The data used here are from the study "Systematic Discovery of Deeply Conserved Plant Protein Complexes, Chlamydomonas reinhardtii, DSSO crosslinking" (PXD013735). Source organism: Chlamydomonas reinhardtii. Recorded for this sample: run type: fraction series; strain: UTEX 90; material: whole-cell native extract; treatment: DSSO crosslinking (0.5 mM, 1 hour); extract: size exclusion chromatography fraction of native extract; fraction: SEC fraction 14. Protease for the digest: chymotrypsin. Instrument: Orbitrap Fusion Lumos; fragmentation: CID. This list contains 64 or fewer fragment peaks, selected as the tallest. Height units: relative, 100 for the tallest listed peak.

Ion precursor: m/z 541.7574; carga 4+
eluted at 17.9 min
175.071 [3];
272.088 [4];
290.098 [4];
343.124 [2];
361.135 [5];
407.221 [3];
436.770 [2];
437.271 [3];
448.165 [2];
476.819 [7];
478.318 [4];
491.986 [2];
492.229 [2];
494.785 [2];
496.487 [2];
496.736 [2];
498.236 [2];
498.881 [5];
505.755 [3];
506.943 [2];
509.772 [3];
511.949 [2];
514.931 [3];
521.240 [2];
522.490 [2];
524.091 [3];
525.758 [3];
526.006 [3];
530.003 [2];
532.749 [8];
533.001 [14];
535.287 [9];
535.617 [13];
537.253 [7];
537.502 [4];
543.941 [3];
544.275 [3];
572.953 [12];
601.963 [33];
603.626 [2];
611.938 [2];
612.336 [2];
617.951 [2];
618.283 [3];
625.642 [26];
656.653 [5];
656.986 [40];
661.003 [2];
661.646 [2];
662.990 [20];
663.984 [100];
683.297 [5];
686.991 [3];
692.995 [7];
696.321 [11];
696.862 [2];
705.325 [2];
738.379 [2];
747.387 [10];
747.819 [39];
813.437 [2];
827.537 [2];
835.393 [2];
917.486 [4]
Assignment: SSDASSSGRDSGSVAPQRHIY
Match confidence: 90%
Could also be: none in contention
Theoretical neutral mass: 2162.9941 Da | Precursor error: +3.0 ppm | Intensity explained: 47% | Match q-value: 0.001 | From protein: 5'-nucleotidase (CHLRE_10g456900v5, A0A2K3DBK2) | Residues: 94-114 | Organism: Chlamydomonas reinhardtii | Neutral mass: 2163.000 Da | Residues the ladder does not order: G8-A15, P16-I20
Ions assigned:
m/z 175.071: b(2)
m/z 272.088: b(3)-H2O
m/z 290.098: b(3)
m/z 343.124: b(4)-H2O
m/z 361.135: b(4)
m/z 407.221: y(6)++
m/z 448.165: b(5)
m/z 498.236: y(19)++++
m/z 514.931: y(14)+++
m/z 537.253: precursor-H2O++++
m/z 537.502: precursor-NH3++++
m/z 543.941: y(15)+++
m/z 544.275: y(15)+++ isotope
m/z 572.953: y(16)+++
m/z 601.963: y(17)+++
m/z 625.642: y(18)+++
m/z 661.646: b(20)+++
m/z 663.984: y(19)+++
m/z 692.995: y(20)+++
m/z 813.437: y(6)